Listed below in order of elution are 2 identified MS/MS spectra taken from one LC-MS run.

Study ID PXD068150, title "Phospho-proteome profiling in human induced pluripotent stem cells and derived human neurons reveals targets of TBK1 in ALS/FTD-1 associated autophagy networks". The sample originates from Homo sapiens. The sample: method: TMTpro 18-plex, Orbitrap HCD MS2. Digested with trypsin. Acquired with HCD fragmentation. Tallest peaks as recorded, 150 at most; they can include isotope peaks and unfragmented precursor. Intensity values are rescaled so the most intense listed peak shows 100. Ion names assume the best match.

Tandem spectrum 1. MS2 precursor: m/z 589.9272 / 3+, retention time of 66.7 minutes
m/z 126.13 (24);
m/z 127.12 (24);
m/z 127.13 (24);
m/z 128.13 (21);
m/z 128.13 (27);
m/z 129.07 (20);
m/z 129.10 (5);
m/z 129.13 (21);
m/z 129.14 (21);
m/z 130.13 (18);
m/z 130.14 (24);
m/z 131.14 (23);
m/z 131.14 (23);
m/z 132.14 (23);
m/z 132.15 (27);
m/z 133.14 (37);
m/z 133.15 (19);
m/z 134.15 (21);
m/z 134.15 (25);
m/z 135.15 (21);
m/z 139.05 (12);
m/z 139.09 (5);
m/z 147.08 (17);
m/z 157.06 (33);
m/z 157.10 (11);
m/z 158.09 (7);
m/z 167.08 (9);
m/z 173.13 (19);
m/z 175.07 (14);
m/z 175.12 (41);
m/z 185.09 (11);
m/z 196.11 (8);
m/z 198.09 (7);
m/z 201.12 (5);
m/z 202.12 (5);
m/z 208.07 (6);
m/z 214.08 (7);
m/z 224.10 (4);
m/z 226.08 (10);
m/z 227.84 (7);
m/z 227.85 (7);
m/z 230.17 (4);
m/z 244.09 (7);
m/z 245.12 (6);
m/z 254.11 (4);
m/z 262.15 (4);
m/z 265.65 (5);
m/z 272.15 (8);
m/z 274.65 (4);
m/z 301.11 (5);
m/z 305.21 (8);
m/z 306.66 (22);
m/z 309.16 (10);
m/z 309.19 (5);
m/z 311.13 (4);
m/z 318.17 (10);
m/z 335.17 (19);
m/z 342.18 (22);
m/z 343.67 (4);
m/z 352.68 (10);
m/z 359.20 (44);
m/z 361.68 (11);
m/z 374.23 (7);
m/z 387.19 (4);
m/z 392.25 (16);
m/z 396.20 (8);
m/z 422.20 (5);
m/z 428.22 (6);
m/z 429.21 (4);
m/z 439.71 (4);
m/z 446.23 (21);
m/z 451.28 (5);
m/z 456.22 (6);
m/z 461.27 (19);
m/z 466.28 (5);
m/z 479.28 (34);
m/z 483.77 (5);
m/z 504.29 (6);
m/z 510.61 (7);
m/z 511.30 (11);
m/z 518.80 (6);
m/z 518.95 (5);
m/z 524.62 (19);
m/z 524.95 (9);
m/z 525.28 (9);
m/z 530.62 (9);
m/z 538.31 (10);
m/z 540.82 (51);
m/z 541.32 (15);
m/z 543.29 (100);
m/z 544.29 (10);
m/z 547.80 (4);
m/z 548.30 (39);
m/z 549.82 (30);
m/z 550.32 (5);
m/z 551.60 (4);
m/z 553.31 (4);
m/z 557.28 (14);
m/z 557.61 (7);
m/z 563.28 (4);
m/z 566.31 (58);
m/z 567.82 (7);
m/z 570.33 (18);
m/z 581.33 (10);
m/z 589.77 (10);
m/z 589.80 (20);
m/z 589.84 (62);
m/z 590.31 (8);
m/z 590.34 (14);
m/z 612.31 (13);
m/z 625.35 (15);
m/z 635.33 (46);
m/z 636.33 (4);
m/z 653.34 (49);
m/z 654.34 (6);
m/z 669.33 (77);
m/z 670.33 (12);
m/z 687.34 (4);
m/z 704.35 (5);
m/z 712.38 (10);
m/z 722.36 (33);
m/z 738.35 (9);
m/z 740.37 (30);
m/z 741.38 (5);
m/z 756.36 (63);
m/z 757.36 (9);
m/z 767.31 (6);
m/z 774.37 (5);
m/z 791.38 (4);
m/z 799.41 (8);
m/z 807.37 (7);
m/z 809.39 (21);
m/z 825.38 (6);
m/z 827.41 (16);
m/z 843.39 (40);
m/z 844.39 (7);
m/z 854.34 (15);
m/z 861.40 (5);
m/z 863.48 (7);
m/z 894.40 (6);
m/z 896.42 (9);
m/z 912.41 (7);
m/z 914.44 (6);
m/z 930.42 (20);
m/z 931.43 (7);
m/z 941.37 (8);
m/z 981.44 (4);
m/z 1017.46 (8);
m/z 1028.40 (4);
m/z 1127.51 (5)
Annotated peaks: [(175.12, "y(1) +R"), (262.15, "y(2) +S"), (359.20, "y(3) +P"), (446.23, "y(4) +S"), (543.29, "y(5) +P"), (272.15, "y(5)^2+"), (767.31, "y(7) +GS[Phospho]"), (854.34, "y(8) +S"), (941.37, "y(9) +S"), (1028.40, "y(10) +S"), (392.25, "b(1) +[TMTpro]-S"), (479.28, "b(2) +S"), (566.31, "b(3) +S"), (653.34, "b(4) +S"), (740.37, "b(5) +S"), (827.41, "b(6) +S"), (914.44, "b(7) +S"), (158.09, "y(1)-NH3"), (245.12, "y(2)-NH3"), (342.18, "y(3)-NH3"), (428.22, "y(4)-H2O"), (429.21, "y(4)-NH3"), (525.28, "y(5)-H2O"), (612.31, "y(6)-H3PO4"), (306.66, "y(6)-H3PO4^2+"), (669.33, "y(7)-H3PO4"), (335.17, "y(7)-H3PO4^2+"), (756.36, "y(8)-H3PO4"), (843.39, "y(9)-H3PO4"), (422.20, "y(9)-H3PO4^2+"), (930.42, "y(10)-H3PO4"), (1017.46, "y(11)-H3PO4"), (461.27, "b(2)-H2O"), (548.30, "b(3)-H2O"), (635.33, "b(4)-H2O"), (722.36, "b(5)-H2O"), (809.39, "b(6)-H2O"), (896.42, "b(7)-H2O"), (1127.51, "b(10)-H3PO4"), (451.28, "a(2)"), (538.31, "a(3)"), (625.35, "a(4)"), (712.38, "a(5)"), (799.41, "a(6)"), (147.08, "int(SS-CO)"), (157.06, "int(SS-H2O)"), (157.10, "int(PS-CO)"), (167.08, "int(PS-H2O)"), (175.07, "int(SS)"), (185.09, "int(PS)"), (305.21, "cleaved tag"), (126.13, "reporter"), (127.12, "reporter"), (127.13, "reporter"), (128.13, "reporter"), (128.13, "reporter"), (129.13, "reporter"), (129.14, "reporter"), (130.13, "reporter"), (130.14, "reporter"), (131.14, "reporter"), (131.14, "reporter"), (132.14, "reporter"), (132.15, "reporter"), (133.14, "reporter"), (133.15, "reporter"), (134.15, "reporter"), (134.15, "reporter"), (135.15, "reporter"), (544.29, "y(5) M+1"), (636.33, "b(4)-H2O M+1"), (654.34, "b(4) M+1"), (670.33, "y(7)-H3PO4 M+1"), (741.38, "b(5) M+1"), (757.36, "y(8)-H3PO4 M+1"), (844.39, "y(9)-H3PO4 M+1"), (931.43, "y(10)-H3PO4 M+1")]
Peptide call: [TMTpro]-SSSSSSSSGS[Phospho]PSPSR
How sure: 99%

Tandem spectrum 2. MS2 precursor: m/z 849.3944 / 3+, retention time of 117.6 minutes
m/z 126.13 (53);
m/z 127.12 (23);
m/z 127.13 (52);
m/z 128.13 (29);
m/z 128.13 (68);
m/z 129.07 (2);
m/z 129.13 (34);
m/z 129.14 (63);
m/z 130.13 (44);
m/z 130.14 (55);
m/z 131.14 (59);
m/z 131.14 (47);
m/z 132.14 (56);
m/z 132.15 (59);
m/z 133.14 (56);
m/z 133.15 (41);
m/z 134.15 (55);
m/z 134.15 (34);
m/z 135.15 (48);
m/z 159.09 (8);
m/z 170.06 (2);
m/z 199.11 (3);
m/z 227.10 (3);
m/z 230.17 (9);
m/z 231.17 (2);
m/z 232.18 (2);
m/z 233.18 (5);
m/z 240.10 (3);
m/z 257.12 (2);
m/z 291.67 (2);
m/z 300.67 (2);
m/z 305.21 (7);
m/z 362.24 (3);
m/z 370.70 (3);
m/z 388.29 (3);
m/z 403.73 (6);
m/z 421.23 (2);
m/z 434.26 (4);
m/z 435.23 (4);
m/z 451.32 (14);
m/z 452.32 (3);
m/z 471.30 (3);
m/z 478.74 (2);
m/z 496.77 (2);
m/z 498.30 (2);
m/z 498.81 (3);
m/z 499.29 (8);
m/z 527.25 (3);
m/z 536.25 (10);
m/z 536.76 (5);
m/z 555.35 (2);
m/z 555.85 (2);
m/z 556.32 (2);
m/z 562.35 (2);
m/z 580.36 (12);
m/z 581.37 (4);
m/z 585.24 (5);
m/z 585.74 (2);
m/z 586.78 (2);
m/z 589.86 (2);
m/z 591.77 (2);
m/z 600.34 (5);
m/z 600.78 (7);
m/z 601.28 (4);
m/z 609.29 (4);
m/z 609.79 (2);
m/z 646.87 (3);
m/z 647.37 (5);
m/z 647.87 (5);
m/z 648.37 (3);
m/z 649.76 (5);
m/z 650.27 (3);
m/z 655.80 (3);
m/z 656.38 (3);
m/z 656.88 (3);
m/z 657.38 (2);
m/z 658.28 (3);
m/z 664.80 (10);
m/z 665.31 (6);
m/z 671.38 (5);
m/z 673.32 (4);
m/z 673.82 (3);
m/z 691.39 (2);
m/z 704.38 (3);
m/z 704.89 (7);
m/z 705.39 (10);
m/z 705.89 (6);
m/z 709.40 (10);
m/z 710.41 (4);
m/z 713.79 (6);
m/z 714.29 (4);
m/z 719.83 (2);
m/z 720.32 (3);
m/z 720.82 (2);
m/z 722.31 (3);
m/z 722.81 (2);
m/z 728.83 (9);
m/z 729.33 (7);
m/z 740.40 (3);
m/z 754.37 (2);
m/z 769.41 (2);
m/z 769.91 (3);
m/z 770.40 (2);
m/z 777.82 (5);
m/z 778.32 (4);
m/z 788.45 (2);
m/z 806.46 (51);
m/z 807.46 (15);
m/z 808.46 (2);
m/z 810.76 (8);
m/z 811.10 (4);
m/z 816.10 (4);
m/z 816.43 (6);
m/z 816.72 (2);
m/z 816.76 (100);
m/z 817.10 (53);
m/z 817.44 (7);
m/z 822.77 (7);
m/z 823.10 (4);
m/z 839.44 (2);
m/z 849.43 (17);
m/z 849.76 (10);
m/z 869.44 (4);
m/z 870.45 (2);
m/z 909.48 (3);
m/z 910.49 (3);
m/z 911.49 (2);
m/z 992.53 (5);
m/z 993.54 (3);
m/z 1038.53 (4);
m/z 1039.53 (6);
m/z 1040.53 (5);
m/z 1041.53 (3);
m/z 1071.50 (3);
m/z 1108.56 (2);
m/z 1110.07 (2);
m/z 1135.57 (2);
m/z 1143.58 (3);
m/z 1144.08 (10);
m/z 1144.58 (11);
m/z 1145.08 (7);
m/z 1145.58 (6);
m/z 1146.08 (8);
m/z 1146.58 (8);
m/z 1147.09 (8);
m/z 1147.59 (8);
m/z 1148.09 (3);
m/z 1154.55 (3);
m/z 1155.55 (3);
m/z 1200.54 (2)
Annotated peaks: [(451.32, "y(1) +K[TMTpro]"), (580.36, "y(2) +E"), (709.40, "y(3) +E"), (806.46, "y(4) +P"), (403.73, "y(4)^2+"), (992.53, "y(5) +W"), (496.77, "y(5)^2+"), (362.24, "b(1) +[TMTpro]-G"), (499.29, "b(2) +H"), (600.34, "b(3) +T"), (300.67, "b(3)^2+"), (671.38, "b(4) +A"), (585.24, "b(8)^2+"), (649.76, "b(9)^2+ +E"), (713.79, "b(10)^2+ +Q"), (777.82, "b(11)^2+ +Q"), (562.35, "y(2)-H2O"), (691.39, "y(3)-H2O"), (788.45, "y(4)-H2O"), (291.67, "b(3)-H2O^2+"), (740.40, "b(5)-H3PO4"), (370.70, "b(5)-H3PO4^2+"), (869.44, "b(6)-H3PO4"), (435.23, "b(6)-H3PO4^2+"), (478.74, "b(7)-H3PO4^2+"), (1071.50, "b(8)-H3PO4"), (536.25, "b(8)-H3PO4^2+"), (1200.54, "b(9)-H3PO4"), (600.78, "b(9)-H3PO4^2+"), (664.80, "b(10)-H3PO4^2+"), (728.83, "b(11)-H3PO4^2+"), (471.30, "a(2)"), (199.11, "int(PE-CO)"), (227.10, "int(PE)"), (257.12, "int(QQ)"), (159.09, "W immonium"), (305.21, "cleaved tag"), (126.13, "reporter"), (127.12, "reporter"), (127.13, "reporter"), (128.13, "reporter"), (128.13, "reporter"), (129.13, "reporter"), (129.14, "reporter"), (130.13, "reporter"), (130.14, "reporter"), (131.14, "reporter"), (131.14, "reporter"), (132.14, "reporter"), (132.15, "reporter"), (133.14, "reporter"), (133.15, "reporter"), (134.15, "reporter"), (134.15, "reporter"), (135.15, "reporter"), (452.32, "y(1) M+1"), (536.76, "b(8)-H3PO4^2+ M+1"), (581.37, "y(2) M+1"), (585.74, "b(8)^2+ M+1"), (601.28, "b(9)-H3PO4^2+ M+1"), (650.27, "b(9)^2+ M+1"), (665.31, "b(10)-H3PO4^2+ M+1"), (710.41, "y(3) M+1"), (714.29, "b(10)^2+ M+1"), (729.33, "b(11)-H3PO4^2+ M+1"), (778.32, "b(11)^2+ M+1"), (807.46, "y(4) M+1"), (808.46, "y(4) M+2"), (870.45, "b(6)-H3PO4 M+1"), (993.54, "y(5) M+1")]
Peptide call: [TMTpro]-GHTAS[Phospho]ESDEQQWPEEK[TMTpro]
How sure: 98%